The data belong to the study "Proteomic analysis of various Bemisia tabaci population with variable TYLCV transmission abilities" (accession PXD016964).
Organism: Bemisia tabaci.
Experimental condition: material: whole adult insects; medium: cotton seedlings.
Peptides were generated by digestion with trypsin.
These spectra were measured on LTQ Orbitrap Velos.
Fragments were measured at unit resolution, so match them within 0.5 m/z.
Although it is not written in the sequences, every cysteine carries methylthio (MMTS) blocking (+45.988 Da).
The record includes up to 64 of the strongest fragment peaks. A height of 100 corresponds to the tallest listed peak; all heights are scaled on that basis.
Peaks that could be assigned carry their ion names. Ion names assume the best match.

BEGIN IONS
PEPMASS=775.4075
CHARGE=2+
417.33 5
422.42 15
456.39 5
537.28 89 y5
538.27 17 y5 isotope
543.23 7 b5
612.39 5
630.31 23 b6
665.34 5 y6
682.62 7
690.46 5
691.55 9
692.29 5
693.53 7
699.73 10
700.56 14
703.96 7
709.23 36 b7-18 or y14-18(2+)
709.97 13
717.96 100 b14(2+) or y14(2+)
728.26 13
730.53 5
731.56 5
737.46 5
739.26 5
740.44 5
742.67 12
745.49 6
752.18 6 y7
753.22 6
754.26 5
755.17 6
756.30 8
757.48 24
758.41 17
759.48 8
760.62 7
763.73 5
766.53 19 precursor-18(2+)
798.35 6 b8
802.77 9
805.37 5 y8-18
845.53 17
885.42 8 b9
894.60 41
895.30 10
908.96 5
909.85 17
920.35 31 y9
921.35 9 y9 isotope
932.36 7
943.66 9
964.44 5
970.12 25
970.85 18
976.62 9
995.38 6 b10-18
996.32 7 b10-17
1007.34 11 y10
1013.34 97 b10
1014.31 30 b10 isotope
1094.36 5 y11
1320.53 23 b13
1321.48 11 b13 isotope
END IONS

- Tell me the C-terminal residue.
  It is proline (P).

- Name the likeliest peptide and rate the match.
  1. NKNVSSPASQPPINP (0.90)

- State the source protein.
  Mitochondrial nucleoid factor 1 (BEMITA_LOCUS3851, A0A9P0F1L7), residues 115 to 129.

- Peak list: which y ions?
  y5, y6, y7, y9, y10 and y11.

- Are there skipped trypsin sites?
  Number missed: 1, directly after K2.